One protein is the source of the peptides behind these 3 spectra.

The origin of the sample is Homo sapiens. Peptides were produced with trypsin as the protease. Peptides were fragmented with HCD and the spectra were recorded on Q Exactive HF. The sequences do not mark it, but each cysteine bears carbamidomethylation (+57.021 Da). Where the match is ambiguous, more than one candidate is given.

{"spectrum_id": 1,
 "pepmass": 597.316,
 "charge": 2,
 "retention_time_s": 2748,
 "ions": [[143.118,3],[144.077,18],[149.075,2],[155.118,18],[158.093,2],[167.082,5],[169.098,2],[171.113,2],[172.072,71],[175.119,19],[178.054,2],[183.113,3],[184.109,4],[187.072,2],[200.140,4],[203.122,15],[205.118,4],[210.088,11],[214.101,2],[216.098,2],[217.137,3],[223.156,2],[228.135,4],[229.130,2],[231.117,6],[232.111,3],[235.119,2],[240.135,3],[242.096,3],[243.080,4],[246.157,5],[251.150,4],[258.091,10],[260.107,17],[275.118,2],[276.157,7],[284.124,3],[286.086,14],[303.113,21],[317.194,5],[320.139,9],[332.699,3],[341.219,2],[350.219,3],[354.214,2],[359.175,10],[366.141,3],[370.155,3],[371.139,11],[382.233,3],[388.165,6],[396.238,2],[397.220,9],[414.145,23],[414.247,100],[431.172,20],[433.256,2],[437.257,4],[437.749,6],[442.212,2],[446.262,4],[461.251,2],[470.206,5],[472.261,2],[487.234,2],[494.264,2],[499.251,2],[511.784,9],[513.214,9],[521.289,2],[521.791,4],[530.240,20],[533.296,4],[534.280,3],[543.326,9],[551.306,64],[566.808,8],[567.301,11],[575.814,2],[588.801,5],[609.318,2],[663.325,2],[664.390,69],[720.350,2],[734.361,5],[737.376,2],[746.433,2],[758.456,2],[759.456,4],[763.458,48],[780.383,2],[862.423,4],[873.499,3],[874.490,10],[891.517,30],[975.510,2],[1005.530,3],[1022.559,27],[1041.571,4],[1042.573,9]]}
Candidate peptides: {"(+43.01)-QMQVLHPAAR": "90%"}
Fragment matches:
mz,ion
414.247,y4
172.072,b1
664.390,y6
551.306,y5
763.458,y7
891.517,y8
1022.559,y9
414.145,b3-NH3
303.113,b2
530.240,b4
431.172,b3
175.119,y1
144.077,a1
260.107,int MQ
286.086,b2-NH3
874.490,y8-NH3
359.175,int MQV
397.220,y4-NH3
511.784,y9^2+
513.214,b4-NH3
276.157,y5^2+
437.749,y8-NH3^2+
317.194,y3
246.157,y2
588.801,prec-NH3^2+
446.262,y8^2+
228.135,int QV
200.140,int QV-CO
251.150,int LH
350.219,int VLH
382.233,y7^2+
232.111,int MQ-CO
240.135,int PAA
1005.530,y9-NH3
534.280,y5-NH3
332.699,y6^2+
169.098,int PA
235.119,int HP
780.383,b6
223.156,int LH-CO
341.219,int QVL
746.433,y7-NH3
472.261,int MQVL
229.130,y2-NH3
396.238,y4-H2O
275.118,a2
158.093,y1-NH3

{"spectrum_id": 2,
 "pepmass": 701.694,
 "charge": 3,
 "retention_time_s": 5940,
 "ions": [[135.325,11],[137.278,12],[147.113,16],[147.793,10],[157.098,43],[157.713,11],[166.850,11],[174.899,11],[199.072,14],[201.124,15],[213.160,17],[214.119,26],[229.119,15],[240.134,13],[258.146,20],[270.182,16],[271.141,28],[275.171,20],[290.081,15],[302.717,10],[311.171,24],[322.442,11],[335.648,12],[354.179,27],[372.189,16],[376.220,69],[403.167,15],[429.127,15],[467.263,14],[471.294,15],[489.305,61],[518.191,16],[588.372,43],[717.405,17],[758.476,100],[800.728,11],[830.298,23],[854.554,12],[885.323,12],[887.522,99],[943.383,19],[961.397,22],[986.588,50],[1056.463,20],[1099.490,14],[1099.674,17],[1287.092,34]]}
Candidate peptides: {"(+43.01)-LGGTIDDCELVEGLVLTQK": "90%"}
Fragment matches:
mz,ion
758.476,y7
887.522,y8
376.220,y3
489.305,y4
986.588,y9
157.098,b1
588.372,y5
271.141,b3
354.179,b4-H2O
214.119,b2
275.171,y2
258.146,y2-NH3
1099.674,y10
213.160,int LV
147.113,y1
518.191,int DCEL
372.189,b4
270.182,int GLV
471.294,y4-H2O
403.167,int CEL
290.081,int CE
229.119,int ID
201.124,int ID-CO
467.263,b5-H2O

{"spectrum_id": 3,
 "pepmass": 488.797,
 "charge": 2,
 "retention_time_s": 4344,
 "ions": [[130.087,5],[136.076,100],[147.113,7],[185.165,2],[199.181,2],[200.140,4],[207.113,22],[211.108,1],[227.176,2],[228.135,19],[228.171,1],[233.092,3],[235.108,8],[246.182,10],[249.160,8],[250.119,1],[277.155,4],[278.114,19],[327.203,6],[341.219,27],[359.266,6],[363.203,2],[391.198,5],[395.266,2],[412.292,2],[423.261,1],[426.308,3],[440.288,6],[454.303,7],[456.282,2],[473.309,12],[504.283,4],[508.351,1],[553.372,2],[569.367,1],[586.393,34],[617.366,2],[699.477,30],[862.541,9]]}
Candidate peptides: {"(+43.01)-AYILNLVK": "85%"}
Fragment matches:
mz,ion
136.076,imm. Y
586.393,y5
699.477,y6
341.219,int ILN
278.114,b2
228.135,int LN
473.309,y4
246.182,y2
862.541,y7
249.160,int YI-CO
147.113,y1
454.303,int ILNL
440.288,int LNLV
359.266,y3
327.203,int NLV
130.087,y1-NH3
391.198,b3
200.140,int LN-CO
277.155,int YI
504.283,b4
199.181,int IL-CO
456.282,y4-NH3
227.176,int IL
363.203,a3
250.119,a2
228.171,y2-H2O
569.367,y5-NH3
423.261,y7-NH3^2+

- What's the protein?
  T-complex protein 1 subunit delta (CCT4, P50991).

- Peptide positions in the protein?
  QMQVLHPAAR (80-89), LGGTIDDCELVEGLVLTQK (214-232), AYILNLVK (281-288).

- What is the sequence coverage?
  Together they cover 37 out of 539 residues (7%).